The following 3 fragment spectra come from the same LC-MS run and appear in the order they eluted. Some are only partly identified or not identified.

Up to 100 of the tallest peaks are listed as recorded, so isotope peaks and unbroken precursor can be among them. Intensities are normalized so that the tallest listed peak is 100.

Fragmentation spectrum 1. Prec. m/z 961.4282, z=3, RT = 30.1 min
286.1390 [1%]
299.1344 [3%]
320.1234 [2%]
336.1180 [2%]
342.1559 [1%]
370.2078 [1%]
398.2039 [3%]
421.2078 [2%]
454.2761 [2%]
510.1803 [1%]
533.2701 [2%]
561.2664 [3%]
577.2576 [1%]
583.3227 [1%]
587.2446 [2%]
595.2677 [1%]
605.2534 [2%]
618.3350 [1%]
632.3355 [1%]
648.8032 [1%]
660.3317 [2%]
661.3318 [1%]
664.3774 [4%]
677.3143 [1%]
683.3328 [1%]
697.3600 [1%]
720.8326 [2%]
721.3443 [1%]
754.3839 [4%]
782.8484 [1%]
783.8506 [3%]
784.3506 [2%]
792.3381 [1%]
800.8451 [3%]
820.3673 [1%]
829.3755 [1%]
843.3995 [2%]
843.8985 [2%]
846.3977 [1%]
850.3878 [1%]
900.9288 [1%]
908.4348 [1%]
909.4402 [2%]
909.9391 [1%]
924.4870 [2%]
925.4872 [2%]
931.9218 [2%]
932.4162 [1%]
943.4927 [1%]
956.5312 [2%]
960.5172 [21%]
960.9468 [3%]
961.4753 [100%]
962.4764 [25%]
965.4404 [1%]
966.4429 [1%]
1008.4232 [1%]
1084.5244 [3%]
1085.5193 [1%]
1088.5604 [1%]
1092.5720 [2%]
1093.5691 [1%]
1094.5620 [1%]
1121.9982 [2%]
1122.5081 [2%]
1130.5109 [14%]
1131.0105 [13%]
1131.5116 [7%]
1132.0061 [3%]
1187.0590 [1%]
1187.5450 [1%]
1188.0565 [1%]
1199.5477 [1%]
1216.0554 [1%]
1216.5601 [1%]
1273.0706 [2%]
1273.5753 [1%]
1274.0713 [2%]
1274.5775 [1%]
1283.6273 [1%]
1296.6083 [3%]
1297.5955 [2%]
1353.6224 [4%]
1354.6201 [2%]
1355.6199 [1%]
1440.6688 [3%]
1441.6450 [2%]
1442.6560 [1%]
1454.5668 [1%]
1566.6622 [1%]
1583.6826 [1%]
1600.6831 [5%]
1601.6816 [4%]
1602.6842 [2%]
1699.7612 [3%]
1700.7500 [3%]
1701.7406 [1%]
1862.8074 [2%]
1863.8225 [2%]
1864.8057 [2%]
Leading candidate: SSYN(deam)GLPSNVYVC(cam)SGPDC(cam)GLGNEHAVK
Certainty: 99%
Lower-ranked matches: none
Modifications: deamidation on N4, carbamidomethylation on C13 and carbamidomethylation on C18
Elemental formula: C121H184N34O44S2
Calculated mass: 2881.2647 Da
Mass error: -0.7 ppm
Taxon: Homo sapiens
Order taken from the database: S2-Y3, N4-G5, P7-V10, G19-L20, H24-K27
Ions assigned:
* 286.1390 = N(deam)GL internal
* 299.1344 = PSN internal
* 320.1234 = b3-H2O+
* 336.1180 = YN(deam)G internal
* 398.2039 = PSNV internal
* 454.2761 = y4+
* 510.1803 = b5+
* 561.2664 = PSNVY internal
* 583.3227 = y5+
* 605.2534 = b6-H2O+
* 648.8032 = y12++
* 660.3317 = PSNVYV internal
* 661.3318 = PSNVYV internal iso1
* 677.3143 = y13++
* 697.3600 = y6+
* 720.8326 = y14++
* 754.3839 = y7+
* 792.3381 = y15-NH3++
* 800.8451 = y15++
* 850.3878 = y16++
* 924.4870 = y9+
* 925.4872 = y9+ iso1
* 931.9218 = y17++
* 932.4162 = y26+++
* 1084.5244 = y10+
* 1085.5193 = y10+ iso1
* 1121.9982 = y21-NH3++
* 1122.5081 = y21-NH3++ iso1
* 1130.5109 = y21++
* 1131.0105 = y21++ iso1
* 1131.5116 = y21++ iso2
* 1132.0061 = y21++ iso3
* 1187.0590 = y22++
* 1199.5477 = y11+
* 1273.0706 = y24++
* 1273.5753 = y24++ iso1
* 1274.0713 = y24++ iso2
* 1274.5775 = y24++ iso3
* 1296.6083 = y12+
* 1353.6224 = y13+
* 1354.6201 = y13+ iso1
* 1355.6199 = y13+ iso2
* 1440.6688 = y14+
* 1441.6450 = precursor++
* 1583.6826 = y15-NH3+
* 1600.6831 = y15+
* 1601.6816 = y15+ iso1
* 1602.6842 = y15+ iso2
* 1699.7612 = y16+
* 1700.7500 = y16+ iso1
* 1701.7406 = y16+ iso2
* 1862.8074 = y17+
* 1863.8225 = y17+ iso1

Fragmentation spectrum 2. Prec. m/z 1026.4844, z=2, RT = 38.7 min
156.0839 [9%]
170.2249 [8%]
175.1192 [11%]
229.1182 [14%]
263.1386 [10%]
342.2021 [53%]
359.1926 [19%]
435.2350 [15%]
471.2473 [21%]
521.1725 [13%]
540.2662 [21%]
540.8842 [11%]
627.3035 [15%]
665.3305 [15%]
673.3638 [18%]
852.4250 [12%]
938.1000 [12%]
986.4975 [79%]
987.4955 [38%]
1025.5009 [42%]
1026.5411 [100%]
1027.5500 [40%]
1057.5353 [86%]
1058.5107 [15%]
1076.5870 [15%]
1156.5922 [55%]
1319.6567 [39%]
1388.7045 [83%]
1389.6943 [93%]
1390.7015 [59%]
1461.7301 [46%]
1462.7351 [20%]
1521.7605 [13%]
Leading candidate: DFGGDVAAYVAPTN(deam)DLNGVR
Certainty: 80%
Lower-ranked matches: DFGGDVAAYVAPTNDLN(deam)GVR [10%]
Taxon: Homo sapiens
Ions assigned (best match):
* 175.1192 = y1+
* 229.1182 = DL internal
* 263.1386 = YV internal
* 673.3638 = y6+
* 986.4975 = y9+
* 987.4955 = y9+ iso1
* 1057.5353 = y10+
* 1156.5922 = y11+
* 1319.6567 = y12+
* 1461.7301 = y14+
* 1462.7351 = y14+ iso1

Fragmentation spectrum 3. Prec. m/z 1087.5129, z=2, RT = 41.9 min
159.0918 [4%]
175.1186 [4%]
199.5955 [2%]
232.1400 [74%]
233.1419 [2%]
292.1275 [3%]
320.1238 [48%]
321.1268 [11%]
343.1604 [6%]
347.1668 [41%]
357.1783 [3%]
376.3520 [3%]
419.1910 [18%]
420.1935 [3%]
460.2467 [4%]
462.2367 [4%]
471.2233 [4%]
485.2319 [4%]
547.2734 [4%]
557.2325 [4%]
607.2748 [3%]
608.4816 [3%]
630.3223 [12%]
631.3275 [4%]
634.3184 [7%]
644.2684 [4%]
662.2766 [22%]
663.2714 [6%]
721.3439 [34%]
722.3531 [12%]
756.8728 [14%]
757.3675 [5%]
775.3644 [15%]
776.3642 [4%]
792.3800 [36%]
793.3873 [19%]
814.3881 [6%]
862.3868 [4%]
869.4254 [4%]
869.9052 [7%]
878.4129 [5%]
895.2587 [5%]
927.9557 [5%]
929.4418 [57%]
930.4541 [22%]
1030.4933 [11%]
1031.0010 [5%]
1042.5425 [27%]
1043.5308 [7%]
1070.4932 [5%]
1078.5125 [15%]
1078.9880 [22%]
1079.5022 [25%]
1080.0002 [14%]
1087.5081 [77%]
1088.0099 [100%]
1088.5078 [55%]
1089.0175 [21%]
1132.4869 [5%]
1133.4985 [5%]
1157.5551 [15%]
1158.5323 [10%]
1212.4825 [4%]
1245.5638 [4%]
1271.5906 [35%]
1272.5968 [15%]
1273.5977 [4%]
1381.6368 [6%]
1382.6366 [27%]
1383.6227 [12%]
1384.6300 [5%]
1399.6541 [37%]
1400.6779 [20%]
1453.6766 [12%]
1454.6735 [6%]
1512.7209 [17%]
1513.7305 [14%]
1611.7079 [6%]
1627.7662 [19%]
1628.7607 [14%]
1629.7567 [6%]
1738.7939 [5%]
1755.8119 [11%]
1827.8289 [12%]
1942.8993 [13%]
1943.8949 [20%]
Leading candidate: DGFVQDIQNDIHASSSLN(deam)GR
Certainty: 99%
Lower-ranked matches: none
Modifications: deamidation on N18
Elemental formula: C90H140N28O35
Calculated mass: 2173.0036 Da
Mass error: +3.5 ppm
Taxon: Homo sapiens
Order taken from the database: D1-F3
Ions assigned:
* 175.1186 = y1+
* 232.1400 = y2+
* 233.1419 = y2+ iso1
* 292.1275 = a3+
* 320.1238 = b3+
* 321.1268 = b3+ iso1
* 343.1604 = VQD internal
* 347.1668 = y3+
* 357.1783 = QDI internal
* 419.1910 = b4+
* 420.1935 = b4+ iso1
* 460.2467 = y4+
* 485.2319 = QDIQ internal
* 547.2734 = y5+
* 634.3184 = y6+
* 644.2684 = b6-H2O+
* 662.2766 = b6+
* 721.3439 = y7+
* 722.3531 = y7+ iso1
* 756.8728 = y14++
* 757.3675 = y14++ iso1
* 775.3644 = b7+
* 776.3642 = b7+ iso1
* 792.3800 = y8+
* 793.3873 = y8+ iso1
* 814.3881 = y15++
* 869.4254 = y16-H2O++
* 869.9052 = y16-NH3++
* 878.4129 = y16++
* 927.9557 = y17++
* 929.4418 = y9+
* 1042.5425 = y10+
* 1078.5125 = precursor-H2O++
* 1078.9880 = precursor-NH3++
* 1087.5081 = precursor++
* 1088.0099 = precursor++ iso1
* 1088.5078 = precursor++ iso2
* 1089.0175 = precursor++ iso3
* 1132.4869 = b10+
* 1133.4985 = b10+ iso1
* 1157.5551 = y11+
* 1245.5638 = b11+
* 1271.5906 = y12+
* 1272.5968 = y12+ iso1
* 1273.5977 = y12+ iso2
* 1381.6368 = y13-H2O+
* 1382.6366 = b12+
* 1399.6541 = y13+
* 1453.6766 = b13+
* 1454.6735 = b13+ iso1
* 1512.7209 = y14+
* 1513.7305 = y14+ iso1
* 1627.7662 = b15+
* 1628.7607 = b15+ iso1
* 1629.7567 = b15+ iso2
* 1738.7939 = y16-NH3+
* 1755.8119 = y16+
* 1827.8289 = b17+
* 1942.8993 = b18+
* 1943.8949 = b18+ iso1

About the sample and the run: Source organism: Homo sapiens. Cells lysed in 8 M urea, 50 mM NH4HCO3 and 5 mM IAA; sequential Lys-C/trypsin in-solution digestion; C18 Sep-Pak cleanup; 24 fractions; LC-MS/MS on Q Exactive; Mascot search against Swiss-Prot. Conditions of this sample: run type: fraction series; strain: MHCC97H; material: cells; health: hepatocellular carcinoma; method: Q Exactive, data-dependent LC-MS/MS; fraction: fraction 1. Spectra were acquired by HCD fragmentation.